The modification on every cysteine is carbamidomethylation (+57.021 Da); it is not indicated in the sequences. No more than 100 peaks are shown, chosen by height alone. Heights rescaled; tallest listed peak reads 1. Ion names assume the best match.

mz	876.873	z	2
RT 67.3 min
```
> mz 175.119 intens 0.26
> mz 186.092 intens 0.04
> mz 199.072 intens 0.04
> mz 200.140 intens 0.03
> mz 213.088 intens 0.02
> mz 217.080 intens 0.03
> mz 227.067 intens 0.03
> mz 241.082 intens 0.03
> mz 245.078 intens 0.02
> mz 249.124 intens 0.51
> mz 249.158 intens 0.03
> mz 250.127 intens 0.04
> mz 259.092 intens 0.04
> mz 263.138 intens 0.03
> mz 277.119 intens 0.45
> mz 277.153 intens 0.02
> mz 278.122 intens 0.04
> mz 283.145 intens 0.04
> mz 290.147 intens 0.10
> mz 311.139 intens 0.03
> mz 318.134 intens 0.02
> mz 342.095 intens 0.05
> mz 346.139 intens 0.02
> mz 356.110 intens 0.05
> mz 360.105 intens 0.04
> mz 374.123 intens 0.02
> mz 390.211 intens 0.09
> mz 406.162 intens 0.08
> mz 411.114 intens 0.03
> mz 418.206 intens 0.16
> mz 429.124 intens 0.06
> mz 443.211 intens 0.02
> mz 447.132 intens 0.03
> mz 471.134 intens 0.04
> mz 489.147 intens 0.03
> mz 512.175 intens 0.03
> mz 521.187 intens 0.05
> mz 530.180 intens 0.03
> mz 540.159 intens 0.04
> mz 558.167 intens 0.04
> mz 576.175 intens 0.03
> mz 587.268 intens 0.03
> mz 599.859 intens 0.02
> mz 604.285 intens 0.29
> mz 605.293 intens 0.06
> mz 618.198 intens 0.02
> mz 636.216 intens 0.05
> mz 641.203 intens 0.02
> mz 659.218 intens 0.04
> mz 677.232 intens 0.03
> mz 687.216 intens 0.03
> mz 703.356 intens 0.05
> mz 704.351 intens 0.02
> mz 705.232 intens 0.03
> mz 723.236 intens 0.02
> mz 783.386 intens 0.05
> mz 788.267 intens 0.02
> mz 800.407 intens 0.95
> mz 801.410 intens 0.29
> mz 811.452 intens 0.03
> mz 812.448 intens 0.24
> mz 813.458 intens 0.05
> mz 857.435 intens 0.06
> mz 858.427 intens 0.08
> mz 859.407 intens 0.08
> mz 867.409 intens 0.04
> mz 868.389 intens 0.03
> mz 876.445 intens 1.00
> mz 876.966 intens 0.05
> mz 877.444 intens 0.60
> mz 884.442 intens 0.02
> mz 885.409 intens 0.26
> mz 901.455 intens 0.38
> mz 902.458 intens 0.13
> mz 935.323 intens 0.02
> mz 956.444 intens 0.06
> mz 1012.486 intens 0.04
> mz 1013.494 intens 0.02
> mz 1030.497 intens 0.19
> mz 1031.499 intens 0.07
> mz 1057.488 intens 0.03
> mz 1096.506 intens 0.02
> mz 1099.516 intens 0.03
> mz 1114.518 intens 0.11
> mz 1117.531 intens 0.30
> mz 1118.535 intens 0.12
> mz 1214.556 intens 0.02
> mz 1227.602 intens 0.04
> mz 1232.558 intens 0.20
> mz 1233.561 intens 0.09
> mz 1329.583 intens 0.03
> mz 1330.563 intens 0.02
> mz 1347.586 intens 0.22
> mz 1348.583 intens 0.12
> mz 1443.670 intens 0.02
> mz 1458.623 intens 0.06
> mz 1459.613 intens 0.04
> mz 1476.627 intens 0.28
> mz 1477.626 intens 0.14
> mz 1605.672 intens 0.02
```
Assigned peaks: y(1) at 175.119, int(ED-H2O) at 227.067, int(EE-H2O) at 241.082, int(ED) at 245.078, a(2) at 249.124, a(2) 13C at 250.127, int(EE) at 259.092, b(2) at 277.119, b(2) 13C at 278.122, y(2) at 290.147, int(EDD-H2O) at 342.095, int(EED-H2O) at 356.110, int(EDD) at 360.105, int(EED) at 374.123, b(3) at 406.162, y(3) at 418.206, int(EEDD) at 489.147, b(4) at 521.187, y(4) at 604.285, y(4) 13C at 605.293, b(5) at 636.216, y(5) at 703.356, b(6)-H2O at 705.232, y(6)-NH3 at 783.386, y(6) at 800.407, y(6) 13C at 801.410, y(7) at 901.455, y(7) 13C at 902.458, b(8)-H2O at 935.323, y(8)-H2O at 1012.486, y(8)-H2O 13C at 1013.494, y(8) at 1030.497, y(8) 13C at 1031.499, y(9)-H2O at 1099.516, y(9) at 1117.531, y(9) 13C at 1118.535, y(10)-H2O at 1214.556, y(10) at 1232.558, y(10) 13C at 1233.561, y(11)-H2O at 1329.583, y(11)-NH3 at 1330.563, y(11) at 1347.586, y(11) 13C at 1348.583, y(12)-H2O at 1458.623, y(12) at 1476.627, y(12) 13C at 1477.626, y(13) at 1605.672
Peptide: FEEDDSETPVWQDR
Estimated confidence: confident, 99%
Chemical formula: C75H105N19O30 | Share of listed intensity explained: 62% | Bond coverage: 13 of 13 | Source protein: 26S proteasome non-ATPase regulatory subunit 6 (101735567, A0A8R1WN58) | Species: Bombyx mori | Observed mass: 1751.731 Da | Order not shown by the fragments: none

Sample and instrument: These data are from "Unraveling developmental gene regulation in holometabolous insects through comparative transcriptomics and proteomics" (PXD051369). The sample was prepared from Bombyx mori. Sample details: material: whole animal; time: pupa, day 3 post-pupation; stage: pupa. Protease for the digest: trypsin. MS instrument: Orbitrap Exploris 480 | fragmentation: HCD.